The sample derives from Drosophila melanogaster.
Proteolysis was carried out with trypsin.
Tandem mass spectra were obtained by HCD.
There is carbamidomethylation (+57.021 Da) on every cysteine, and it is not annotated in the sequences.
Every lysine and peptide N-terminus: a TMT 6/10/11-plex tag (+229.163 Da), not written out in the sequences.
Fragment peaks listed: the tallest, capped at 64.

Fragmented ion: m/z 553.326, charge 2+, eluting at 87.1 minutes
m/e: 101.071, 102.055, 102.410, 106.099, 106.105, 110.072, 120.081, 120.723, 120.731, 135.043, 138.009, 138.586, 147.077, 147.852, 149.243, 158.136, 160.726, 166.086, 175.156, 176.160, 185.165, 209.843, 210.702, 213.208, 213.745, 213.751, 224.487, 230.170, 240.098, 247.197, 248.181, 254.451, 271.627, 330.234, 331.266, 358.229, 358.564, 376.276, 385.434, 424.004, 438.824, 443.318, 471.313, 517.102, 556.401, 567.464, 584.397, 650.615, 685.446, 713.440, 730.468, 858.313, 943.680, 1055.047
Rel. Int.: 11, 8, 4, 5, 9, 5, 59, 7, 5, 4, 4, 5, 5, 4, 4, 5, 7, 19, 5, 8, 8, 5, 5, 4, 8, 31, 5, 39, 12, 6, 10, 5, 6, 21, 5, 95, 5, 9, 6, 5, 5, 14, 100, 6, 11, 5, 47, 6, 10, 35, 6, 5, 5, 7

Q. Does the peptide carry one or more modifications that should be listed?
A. Nope.

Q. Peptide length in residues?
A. A total of 7 residues.

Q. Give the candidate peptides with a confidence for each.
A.
- QLIEQVF, high, 90%

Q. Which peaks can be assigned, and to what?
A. 101.071 -> imm. Q, 102.055 -> imm. E, 120.081 -> imm. F, 166.086 -> y1, 230.170 -> intact tag, 330.234 -> a1, 358.229 -> b1, 443.318 -> a2, 471.313 -> b2, 556.401 -> a3, 584.397 -> b3, 685.446 -> a4, 713.440 -> b4

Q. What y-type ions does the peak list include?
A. y1.

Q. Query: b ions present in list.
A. b1, b2, b3 and b4.